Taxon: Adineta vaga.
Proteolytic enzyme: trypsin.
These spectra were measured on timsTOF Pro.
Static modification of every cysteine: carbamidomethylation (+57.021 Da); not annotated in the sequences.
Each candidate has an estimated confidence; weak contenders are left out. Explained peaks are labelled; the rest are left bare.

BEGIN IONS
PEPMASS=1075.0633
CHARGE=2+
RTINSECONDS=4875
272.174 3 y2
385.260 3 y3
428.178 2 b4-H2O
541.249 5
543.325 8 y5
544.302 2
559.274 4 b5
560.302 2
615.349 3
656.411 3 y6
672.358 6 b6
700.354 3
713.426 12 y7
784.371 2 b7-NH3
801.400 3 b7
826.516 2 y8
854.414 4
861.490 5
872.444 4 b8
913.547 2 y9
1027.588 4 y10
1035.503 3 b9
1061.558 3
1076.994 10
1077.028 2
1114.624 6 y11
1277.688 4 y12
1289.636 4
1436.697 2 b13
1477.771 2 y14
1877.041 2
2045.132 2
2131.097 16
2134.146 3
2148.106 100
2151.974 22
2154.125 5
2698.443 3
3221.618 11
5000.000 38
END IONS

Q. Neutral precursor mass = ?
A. In daltons, 2148.112, from (m/z − 1.00728) × 2.

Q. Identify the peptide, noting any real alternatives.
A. QTSELLEAYSNSIGLGTLPR
Match confidence: near certain, 99%

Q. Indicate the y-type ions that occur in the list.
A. y2, y3, y5, y6, y7, y8, y9, y10, y11, y12 and y14.